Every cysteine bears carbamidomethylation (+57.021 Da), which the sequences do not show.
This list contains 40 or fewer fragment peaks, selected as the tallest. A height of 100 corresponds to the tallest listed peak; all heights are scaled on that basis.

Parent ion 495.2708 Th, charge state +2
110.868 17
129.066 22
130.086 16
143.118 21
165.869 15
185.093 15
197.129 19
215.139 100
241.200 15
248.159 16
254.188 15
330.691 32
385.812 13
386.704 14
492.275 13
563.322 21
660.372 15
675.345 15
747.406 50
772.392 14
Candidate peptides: {"EISPALMTK": "99%"}
PTMs: none | Chemical formula: C43H76N10O14S | Matched intensity: 58% | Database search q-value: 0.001 | From protein: Large ribosomal subunit protein uL5 (rplE, A0AAP7N3Z6) | Location: 11-19 | Organism: Bacillus amyloliquefaciens | Precursor neutral mass: 988.527 Da | Order not fixed by the main ion series: E1-I2, A5-M7, T8-K9
Peak labels:
110.868 17 "unknown"
129.066 22 "unknown"
130.086 16 "y1-NH3"
143.118 21 "unknown"
165.869 15 "unknown"
185.093 15 "internal-SP"
197.129 19 "unknown"
215.139 100 "a2"
241.200 15 "unknown"
248.159 16 "y2"
254.188 15 "unknown"
330.691 32 "y6^2"
385.812 13 "unknown"
386.704 14 "unknown"
492.275 13 "unknown"
563.322 21 "y5"
660.372 15 "y6"
675.345 15 "unknown"
747.406 50 "y7"
772.392 14 "unknown"

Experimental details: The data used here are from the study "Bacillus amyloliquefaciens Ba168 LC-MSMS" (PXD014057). The sample material stems from Bacillus amyloliquefaciens. Conditions of this sample: strain: Ba168 (CGMCC 6462); material: culture supernatant proteins; medium: inorganic nitrogen medium (glucose, ammonium sulfate); time: 72 h; extract: ammonium sulfate precipitate, tryptic digest. Proteins were proteolysed with trypsin. MS instrument: Q Exactive.